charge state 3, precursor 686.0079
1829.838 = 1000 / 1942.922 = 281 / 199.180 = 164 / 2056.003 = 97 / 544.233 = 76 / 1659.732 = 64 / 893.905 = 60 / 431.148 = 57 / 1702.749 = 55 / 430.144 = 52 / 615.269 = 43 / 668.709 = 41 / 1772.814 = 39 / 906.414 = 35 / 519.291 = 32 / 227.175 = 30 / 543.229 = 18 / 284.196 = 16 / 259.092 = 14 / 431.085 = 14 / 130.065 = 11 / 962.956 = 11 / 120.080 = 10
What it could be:
  IIGLDQVAGMSETALPGAFK, carrying a calcium ion in place of two protons (+37.947 Da) at an undetermined site: 40%
  something else: 60%
Assigned peaks: 120.080 immonium F, 199.180 a2+, 227.175 b2+, 284.196 b3+, 519.291 y5+, 906.414 y18-H2O++, 962.956 y19-H2O++, 1659.732 y16+, 1772.814 y17+, 1829.838 y18+, 1942.922 y19+, 2056.003 parent+

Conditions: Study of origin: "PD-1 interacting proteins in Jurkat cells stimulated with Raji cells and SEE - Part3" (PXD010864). Origin (species): Homo sapiens. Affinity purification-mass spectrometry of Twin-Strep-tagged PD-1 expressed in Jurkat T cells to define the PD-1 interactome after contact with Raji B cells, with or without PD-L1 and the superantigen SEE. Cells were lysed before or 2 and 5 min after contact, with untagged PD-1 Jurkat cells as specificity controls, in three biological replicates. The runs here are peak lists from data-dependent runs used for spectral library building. Experimental condition: strain: Jurkat T cells with Raji B cells; material: cell lysate; extract: Strep-Tactin affinity purification of PD-1 complexes. Digested with trypsin. Mass spectrometer: Orbitrap Fusion Lumos. The peak lists were processed by MaxQuant, which moves fragments of known charge to their 1+ m/z.